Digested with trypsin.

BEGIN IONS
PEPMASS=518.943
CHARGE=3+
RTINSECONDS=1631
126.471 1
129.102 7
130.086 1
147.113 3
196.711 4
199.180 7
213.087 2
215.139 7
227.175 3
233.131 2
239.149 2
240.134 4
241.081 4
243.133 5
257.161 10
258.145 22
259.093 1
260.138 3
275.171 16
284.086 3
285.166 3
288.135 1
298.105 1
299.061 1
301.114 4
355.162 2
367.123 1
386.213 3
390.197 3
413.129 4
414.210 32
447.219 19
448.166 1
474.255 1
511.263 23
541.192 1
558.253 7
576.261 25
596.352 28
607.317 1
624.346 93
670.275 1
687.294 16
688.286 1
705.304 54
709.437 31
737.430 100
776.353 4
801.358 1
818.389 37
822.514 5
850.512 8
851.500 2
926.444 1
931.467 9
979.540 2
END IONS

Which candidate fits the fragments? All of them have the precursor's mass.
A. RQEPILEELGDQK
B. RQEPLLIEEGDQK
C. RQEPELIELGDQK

RQEPLLIEEGDQK, listed as B. b and y ions with a match: 11 for A, 14 for B and 7 for C.

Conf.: 0.99
Peak identities: y1-H2O 129.102, y1-NH3 130.086, y1 147.113, internal-LL-CO 199.180, internal-IE-CO 215.139, internal-LL 227.175, internal-EE-H2O 241.081, internal-IE 243.133, y2-H2O 257.161, y2-NH3 258.145, internal-EE 259.093, y2 275.171, b2 285.166, internal-GDQ 301.114, internal-QEP 355.162, a3 386.213, y3 390.197, b3 414.210, y4 447.219, b4 511.263, y5-H2O 558.253, y5 576.261, a5 596.352, b5-NH3 607.317, b5 624.346, y6-H2O 687.294, y6 705.304, a6 709.437, b6 737.430, y7-NH3 801.358, y7 818.389, a7 822.514, b7 850.512, y8 931.467